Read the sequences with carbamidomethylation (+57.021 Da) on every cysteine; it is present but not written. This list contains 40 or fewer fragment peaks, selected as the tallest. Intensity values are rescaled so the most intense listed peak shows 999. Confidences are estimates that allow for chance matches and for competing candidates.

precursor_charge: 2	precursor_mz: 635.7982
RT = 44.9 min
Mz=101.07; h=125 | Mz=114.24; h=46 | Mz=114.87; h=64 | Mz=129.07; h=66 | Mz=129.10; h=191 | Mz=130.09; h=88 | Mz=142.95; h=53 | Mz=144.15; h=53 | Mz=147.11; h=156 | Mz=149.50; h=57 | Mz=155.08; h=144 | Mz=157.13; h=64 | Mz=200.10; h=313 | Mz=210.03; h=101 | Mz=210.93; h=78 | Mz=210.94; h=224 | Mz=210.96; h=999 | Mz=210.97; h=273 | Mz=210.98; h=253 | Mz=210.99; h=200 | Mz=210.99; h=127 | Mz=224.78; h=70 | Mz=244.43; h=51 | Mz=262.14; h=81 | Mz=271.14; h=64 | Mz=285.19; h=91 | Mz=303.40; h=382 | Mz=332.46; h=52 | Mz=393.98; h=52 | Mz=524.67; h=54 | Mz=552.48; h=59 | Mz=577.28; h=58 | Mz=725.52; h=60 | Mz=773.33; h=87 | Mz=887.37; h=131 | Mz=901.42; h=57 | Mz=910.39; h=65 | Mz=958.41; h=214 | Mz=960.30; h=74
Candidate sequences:
  GAALANHCDVDK [99%]
Elemental formula: C51H83N17O19S
Calculated monoisotopic mass: 1269.5772 Da
Explained intensity: 28%
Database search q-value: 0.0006
Measured neutral mass: 1269.582 Da
Termini: one end was not made by the enzyme
Order not shown by the fragments: G1-A2, H7-D9
Ions assigned:
ion	m/z
b3	200.10
y8	958.41
y1-H2O	129.10
y1	147.11
y7	887.37
a2	101.07
y1-NH3	130.09
y6	773.33
y2	262.14
b2	129.07
b9	910.39

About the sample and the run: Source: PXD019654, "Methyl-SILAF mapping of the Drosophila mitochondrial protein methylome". Material from Drosophila melanogaster was analysed. Digestion enzyme: trypsin. These are HCD spectra.